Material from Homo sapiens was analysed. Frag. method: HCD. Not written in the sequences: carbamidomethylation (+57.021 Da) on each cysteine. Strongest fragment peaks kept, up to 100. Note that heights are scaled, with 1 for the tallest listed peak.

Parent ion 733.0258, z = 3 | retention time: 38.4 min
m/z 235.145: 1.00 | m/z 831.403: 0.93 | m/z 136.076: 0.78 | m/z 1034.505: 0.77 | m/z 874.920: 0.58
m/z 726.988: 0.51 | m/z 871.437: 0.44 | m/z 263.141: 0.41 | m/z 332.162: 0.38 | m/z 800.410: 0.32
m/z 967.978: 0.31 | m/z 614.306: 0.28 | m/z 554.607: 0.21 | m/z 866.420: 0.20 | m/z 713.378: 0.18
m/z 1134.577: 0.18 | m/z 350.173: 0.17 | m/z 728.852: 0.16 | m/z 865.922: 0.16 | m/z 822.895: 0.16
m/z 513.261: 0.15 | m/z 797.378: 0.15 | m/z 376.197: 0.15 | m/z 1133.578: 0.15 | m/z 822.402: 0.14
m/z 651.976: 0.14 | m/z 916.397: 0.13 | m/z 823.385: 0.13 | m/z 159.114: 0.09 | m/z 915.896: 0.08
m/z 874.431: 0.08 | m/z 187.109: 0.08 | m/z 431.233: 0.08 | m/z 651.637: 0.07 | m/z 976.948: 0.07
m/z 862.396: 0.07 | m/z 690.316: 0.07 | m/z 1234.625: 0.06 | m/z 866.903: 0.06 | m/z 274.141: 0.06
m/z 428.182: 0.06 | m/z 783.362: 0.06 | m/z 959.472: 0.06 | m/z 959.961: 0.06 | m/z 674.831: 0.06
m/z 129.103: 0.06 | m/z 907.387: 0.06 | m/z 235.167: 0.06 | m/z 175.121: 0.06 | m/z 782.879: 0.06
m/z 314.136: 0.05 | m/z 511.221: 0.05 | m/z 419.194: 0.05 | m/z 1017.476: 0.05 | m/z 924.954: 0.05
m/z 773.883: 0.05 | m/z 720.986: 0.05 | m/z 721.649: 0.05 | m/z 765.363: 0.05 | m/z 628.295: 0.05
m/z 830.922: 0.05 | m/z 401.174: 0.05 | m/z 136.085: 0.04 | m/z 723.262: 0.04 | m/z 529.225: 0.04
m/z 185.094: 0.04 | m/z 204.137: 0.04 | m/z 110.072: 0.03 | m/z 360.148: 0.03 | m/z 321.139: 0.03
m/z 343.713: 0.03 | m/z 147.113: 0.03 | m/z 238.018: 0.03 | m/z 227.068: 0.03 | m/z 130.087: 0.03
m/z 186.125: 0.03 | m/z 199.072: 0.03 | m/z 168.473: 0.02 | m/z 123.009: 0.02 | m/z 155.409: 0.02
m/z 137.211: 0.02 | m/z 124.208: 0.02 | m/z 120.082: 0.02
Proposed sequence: YVSVSPTN(deam)NTVYASVTHSNR [0.80]; else YVSVSPTNN(deam)TVYASVTHSNR [0.15]
Same sequence; the site is what is uncertain.
Protein's organism: Homo sapiens
Fragment annotation (top candidate):
110.072  immonium H
136.076  immonium Y
159.114  int. VS-28
175.121  y1
185.094  int. SP
187.109  int. VS
235.145  a2
263.141  b2
274.141  int. SVS
314.136  int. PTN(deam)
332.162  b3-18
350.173  b3
376.197  y3
428.182  int. PTN(deam)N
431.233  b4-18
513.261  y4
529.225  int. PTN(deam)NT
614.306  y5
628.295  int. PTN(deam)NTV
674.831  y12^2
713.378  y6
773.883  y14-18^2
782.879  y14^2
800.410  y7
822.402  y15-18^2
822.895  y15-17^2
831.403  y15^2
865.922  y16-18^2
866.420  y16-18^2 13C
871.437  y8
874.920  y16^2
967.978  y18^2
1017.476  y9-17
1034.505  y9
1133.578  y10
1134.577  y10 13C
1234.625  y11